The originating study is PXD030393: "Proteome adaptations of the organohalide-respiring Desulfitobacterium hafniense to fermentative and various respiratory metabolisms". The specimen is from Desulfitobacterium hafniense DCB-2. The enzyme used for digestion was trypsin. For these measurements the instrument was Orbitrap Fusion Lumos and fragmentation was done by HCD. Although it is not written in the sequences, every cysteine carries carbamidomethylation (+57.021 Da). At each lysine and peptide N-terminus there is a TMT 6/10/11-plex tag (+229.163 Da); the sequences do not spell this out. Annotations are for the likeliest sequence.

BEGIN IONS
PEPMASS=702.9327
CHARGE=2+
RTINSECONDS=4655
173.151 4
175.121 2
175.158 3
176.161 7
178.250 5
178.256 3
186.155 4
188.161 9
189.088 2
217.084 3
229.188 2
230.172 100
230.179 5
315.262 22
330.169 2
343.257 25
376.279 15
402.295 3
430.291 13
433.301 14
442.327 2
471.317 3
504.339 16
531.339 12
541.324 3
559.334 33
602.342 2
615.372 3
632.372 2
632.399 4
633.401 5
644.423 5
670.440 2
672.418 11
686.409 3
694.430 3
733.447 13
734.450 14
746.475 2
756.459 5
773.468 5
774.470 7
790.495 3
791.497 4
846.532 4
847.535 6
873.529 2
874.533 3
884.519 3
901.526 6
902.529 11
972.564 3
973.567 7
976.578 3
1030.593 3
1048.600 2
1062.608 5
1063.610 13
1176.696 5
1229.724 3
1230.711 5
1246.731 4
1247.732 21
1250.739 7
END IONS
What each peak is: 376.279 is y1 +K; 433.301 is y2 +G; 504.339 is y3 +A; 632.399 is y4 +Q; 733.447 is y5 +T; 846.532 is y6 +I; 1062.608 is y8 +SE; 343.257 is b1 +L; 430.291 is b2 +S; 559.334 is b3 +E; 672.418 is b4 +I; 773.468 is b5 +T; 901.526 is b6 +Q; 972.564 is b7 +A; 615.372 is y4-NH3; 541.324 is b3-H2O; 315.262 is a1; 402.295 is a2; 531.339 is a3; 644.423 is a4; 873.529 is a6; 189.088 is internal-SE-CO; 217.084 is internal-SE; 330.169 is internal-SEI; 230.172 is intact tag
Candidate: LSEITQAGK
Estimated confidence: 0.99
Other possibilities: -
Modified residues: only the fixed ones
Elemental formula: C56[13C]8H111N13[15N]2O19
From protein: UvrB/UvrC protein (Dhaf_0387, B8G1T1)
Location: 77-85
Measured neutral mass: 1403.851 Da
Order taken from the database: none